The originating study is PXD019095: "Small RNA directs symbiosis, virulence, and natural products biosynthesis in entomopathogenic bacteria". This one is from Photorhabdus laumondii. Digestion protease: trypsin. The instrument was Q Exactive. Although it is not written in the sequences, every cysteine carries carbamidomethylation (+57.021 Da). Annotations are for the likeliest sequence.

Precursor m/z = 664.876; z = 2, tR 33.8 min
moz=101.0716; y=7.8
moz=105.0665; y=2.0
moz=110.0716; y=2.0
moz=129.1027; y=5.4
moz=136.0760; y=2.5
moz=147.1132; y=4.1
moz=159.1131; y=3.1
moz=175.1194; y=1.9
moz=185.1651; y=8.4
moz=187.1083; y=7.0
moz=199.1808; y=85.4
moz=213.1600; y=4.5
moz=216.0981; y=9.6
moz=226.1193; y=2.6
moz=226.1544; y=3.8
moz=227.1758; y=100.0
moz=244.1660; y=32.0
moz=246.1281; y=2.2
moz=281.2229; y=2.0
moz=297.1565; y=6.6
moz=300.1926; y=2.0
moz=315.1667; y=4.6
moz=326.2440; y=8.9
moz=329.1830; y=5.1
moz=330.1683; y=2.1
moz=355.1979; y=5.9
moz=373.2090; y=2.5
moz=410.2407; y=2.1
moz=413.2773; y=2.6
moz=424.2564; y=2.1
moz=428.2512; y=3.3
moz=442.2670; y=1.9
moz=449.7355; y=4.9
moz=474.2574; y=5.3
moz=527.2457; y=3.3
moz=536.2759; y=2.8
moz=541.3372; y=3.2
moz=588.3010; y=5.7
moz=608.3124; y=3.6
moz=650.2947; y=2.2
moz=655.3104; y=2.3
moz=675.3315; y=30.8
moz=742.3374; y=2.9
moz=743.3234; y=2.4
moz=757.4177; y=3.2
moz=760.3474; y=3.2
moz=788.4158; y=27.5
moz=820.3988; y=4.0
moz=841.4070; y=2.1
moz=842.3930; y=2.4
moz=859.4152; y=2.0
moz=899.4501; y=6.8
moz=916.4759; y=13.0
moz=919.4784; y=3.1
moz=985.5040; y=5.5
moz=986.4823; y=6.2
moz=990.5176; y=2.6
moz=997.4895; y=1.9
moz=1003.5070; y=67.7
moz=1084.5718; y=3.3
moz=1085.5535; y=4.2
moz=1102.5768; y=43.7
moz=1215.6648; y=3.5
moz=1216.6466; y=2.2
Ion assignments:
147.1132,y1
244.1660,y2
373.2090,y3
474.2574,y4
588.3010,y5
675.3315,y6
788.4158,y7
916.4759,y8
1003.5070,y9
1102.5768,y10
1215.6648,y11
227.1758,b2
326.2440,b3
413.2773,b4
541.3372,b5
129.1027,y1-18
226.1544,y2-18
355.1979,y3-18
899.4501,y8-17
449.7355,y8-18^2
985.5040,y9-18
986.4823,y9-17
1084.5718,y10-18
199.1808,a2
159.1131,int VS-28
185.1651,int LV-28
187.1083,int VS
213.1600,int LV
216.0981,int SQ
297.1565,int VSQ-18
300.1926,int LVS
315.1667,int VSQ
329.1830,int SQL
428.2512,int LVSQ
101.0716,imm. Q
Shortlist:
1. LLVSQLSNTEPK (confident)
Modifications: none; Calculated mass: 1327.7347 Da; Backbone bonds with an ion: 11 of 11; From protein: Alanine--tRNA ligase (alaS, Q7N7A5); Protein's organism: Photorhabdus laumondii; Stretches of unproven order: none
Further peaks fit a co-eluting peptide: LPQAVAVTMENR, 2+, precursor 664.85. Ions: y1 175.1194, b4 410.2407, y5 650.2947, y7 820.3988, y8 919.4784, y9 990.5176